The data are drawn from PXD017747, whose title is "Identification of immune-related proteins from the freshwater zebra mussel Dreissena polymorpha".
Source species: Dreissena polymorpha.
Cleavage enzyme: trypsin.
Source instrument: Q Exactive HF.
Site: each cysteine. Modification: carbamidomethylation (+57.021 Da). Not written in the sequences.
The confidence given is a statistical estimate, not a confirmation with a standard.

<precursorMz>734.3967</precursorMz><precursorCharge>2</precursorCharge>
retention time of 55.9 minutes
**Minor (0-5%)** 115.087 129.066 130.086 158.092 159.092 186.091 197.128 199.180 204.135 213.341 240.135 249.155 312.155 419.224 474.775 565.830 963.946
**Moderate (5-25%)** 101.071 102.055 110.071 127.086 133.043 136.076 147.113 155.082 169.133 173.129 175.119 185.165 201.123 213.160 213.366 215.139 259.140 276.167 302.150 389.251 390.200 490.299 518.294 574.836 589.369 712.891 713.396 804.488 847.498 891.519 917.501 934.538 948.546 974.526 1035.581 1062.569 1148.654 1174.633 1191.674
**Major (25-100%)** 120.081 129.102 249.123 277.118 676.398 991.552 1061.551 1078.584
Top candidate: FELSGSK[Carbamyl]SVTITR 0.90
Modified residues: carbamylation on K7 | Molecular formula: C63H106N18O22 | Calculated monoisotopic mass: 1466.7729 Da | Precursor error: +4.0 ppm | Intensity explained: 62% | Bonds covered: 11 of 12 | Observed mass: 1466.779 Da | Residues whose order the peaks leave open: F1-E2
What each peak is: y1 = 175.119; y2 = 276.167; y3 = 389.251; y4 = 490.299; y5 = 589.369; y6 = 676.398; y7 = 847.498; y8 = 934.538; y9 = 991.552; y10 = 1078.584; y11 = 1191.674; b2 = 277.118; b3 = 390.200; y1-NH3 = 158.092; y2-NH3 = 259.140; y8-NH3 = 917.501; y9-NH3 = 974.526; y10-NH3 = 1061.551; a2 = 249.123; int. LS-CO = 173.129; int. TI-H2O = 197.128; int. LS = 201.123; int. TI = 215.139; imm E = 102.055; imm F = 120.081